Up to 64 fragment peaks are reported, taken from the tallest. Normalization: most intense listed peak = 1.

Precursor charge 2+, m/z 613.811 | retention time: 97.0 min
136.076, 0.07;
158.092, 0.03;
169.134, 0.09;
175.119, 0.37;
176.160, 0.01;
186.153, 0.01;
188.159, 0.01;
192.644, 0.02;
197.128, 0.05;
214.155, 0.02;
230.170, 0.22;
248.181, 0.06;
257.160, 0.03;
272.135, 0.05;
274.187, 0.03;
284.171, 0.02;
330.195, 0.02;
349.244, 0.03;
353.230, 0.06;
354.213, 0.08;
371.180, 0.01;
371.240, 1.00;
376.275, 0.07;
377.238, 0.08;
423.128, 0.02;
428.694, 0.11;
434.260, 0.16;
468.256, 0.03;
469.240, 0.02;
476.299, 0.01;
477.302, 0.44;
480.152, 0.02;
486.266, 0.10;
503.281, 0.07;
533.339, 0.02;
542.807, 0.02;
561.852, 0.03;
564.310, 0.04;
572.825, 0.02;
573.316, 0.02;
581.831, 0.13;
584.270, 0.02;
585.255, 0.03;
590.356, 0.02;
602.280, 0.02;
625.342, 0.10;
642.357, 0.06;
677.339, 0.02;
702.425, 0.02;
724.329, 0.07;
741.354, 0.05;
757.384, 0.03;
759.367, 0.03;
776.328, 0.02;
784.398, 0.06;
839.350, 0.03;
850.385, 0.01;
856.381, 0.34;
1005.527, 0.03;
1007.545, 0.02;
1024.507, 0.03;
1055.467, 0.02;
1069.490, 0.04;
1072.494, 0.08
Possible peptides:
  (+229.16)-FGC(+47.98)RDPVR (0.90)
Modifications: a TMT 6/10/11-plex tag on the N-terminus and trioxidation on C3; Molecular formula: C48[13C]4H84N15[15N]O16S; Observed mass: 1225.607 Da
Peak annotations: 371.240 y3 | 175.119 y1 | 856.381 b5 | 230.170 intact tag | 434.260 b2 | 428.694 b5++ | 625.342 y5-NH3 | 486.266 y4 | 169.134 int(PV-CO) | 354.213 y3-NH3 | 377.238 b1 | 724.329 b4-NH3 | 353.230 y3-H2O | 741.354 b4 | 272.135 int(RD) | 197.128 int(PV) | 468.256 y4-H2O | 274.187 y2 | 839.350 b5-NH3 | 349.244 a1 | 158.092 y1-NH3 | 257.160 y2-NH3 | 585.255 b3 | 469.240 y4-NH3 | 480.152 int(GC(+47.98)RD) | 423.128 int(C(+47.98)RD) | 776.328 y6-NH3 | 371.180 b4++ | 850.385 y7

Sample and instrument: This one is from Homo sapiens. Recorded for this sample: material: lung tissue; clinical group: never-smoker lung adenocarcinoma without EGFR or ALK alteration; extract: tryptic peptides, high-pH reversed-phase fraction, global proteome; fraction: 10. Digestion: trypsin. Instrument: Q Exactive, HCD.